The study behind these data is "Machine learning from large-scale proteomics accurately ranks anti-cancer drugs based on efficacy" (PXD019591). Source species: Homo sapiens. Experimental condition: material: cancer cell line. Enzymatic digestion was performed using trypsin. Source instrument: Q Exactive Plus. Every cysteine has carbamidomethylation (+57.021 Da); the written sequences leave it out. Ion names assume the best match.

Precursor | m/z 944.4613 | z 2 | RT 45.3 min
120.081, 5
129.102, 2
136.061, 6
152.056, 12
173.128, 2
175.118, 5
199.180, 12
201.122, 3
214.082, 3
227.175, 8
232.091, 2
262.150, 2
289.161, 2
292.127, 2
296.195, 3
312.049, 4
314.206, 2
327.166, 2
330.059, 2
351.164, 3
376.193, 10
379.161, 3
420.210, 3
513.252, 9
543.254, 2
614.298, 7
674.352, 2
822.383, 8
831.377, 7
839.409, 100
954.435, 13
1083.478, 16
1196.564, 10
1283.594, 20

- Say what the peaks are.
  839.41 (y7) | 1283.59 (y11) | 1083.48 (y9) | 954.44 (y8) | 199.18 (a2) | 1196.56 (y10) | 376.19 (y3) | 513.25 (y4) | 822.38 (y7-NH3) | 227.18 (b2) | 614.30 (y5) | 831.38 (y15^2+) | 175.12 (y1) | 120.08 (imm F) | 379.16 (int. SSGF) | 296.20 (b3-H2O) | 214.08 (int. SSG-H2O) | 201.12 (int. LS) | 292.13 (int. SGF) | 674.35 (b7-H2O) | 327.17 (int. PQT) | 289.16 (y2) | 173.13 (int. LS-CO) | 232.09 (int. SSG) | 314.21 (b3)

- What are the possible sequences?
  LLSSGFSLEDPQTHSNR, probability 0.99

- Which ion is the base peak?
  The annotation at m/z 839.409 is y7, which stands for the last 7 residues (PQTHSNR), charge 1+.